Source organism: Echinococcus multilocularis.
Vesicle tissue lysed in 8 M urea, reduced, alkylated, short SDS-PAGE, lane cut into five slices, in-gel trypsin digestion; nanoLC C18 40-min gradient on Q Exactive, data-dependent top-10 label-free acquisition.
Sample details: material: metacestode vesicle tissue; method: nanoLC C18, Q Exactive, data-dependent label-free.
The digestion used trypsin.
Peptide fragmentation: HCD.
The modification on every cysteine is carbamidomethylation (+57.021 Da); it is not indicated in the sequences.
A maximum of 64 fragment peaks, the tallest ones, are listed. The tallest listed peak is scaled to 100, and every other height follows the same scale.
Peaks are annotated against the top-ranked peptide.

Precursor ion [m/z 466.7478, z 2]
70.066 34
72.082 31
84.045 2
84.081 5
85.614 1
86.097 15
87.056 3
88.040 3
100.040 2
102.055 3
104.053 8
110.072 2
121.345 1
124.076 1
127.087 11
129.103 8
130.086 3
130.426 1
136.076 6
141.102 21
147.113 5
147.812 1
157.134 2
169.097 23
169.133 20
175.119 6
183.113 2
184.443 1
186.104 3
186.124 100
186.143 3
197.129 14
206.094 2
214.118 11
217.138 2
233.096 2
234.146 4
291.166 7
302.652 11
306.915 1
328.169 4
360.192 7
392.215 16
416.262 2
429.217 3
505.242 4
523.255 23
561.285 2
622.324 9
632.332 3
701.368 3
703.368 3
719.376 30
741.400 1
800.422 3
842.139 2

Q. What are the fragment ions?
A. {"y1 +K": 147.113, "y2 +S": 234.146, "y3 +G": 291.166, "y4 +T": 392.215, "y5 +M": 523.255, "y6 +V": 622.324, "y7 +P": 719.376, "y7^2": 360.192, "b2 +NV": 214.118, "y1-H2O": 129.103, "y1-NH3": 130.086, "y5-H2O": 505.242, "y7-H2O": 701.368, "a1": 87.056, "a2": 186.124, "VP-CO internal": 169.133, "VP internal": 197.129, "MT internal": 233.096, "PVM internal": 328.169, "PVMT internal": 429.217, "immonium P": 70.066, "immonium V": 72.082, "immonium K-NH3": 84.081, "immonium M": 104.053}

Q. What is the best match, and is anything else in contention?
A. NVPVMTGSK [very strong, 99%]

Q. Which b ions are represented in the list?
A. b2.

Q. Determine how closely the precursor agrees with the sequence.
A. Theory gives m/z 466.7471; the error is then +1.4 ppm.

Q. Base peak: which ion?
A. The identity of the m/z 186.124 peak is a2: the first 2 residues (NV), charge 1+, minus CO.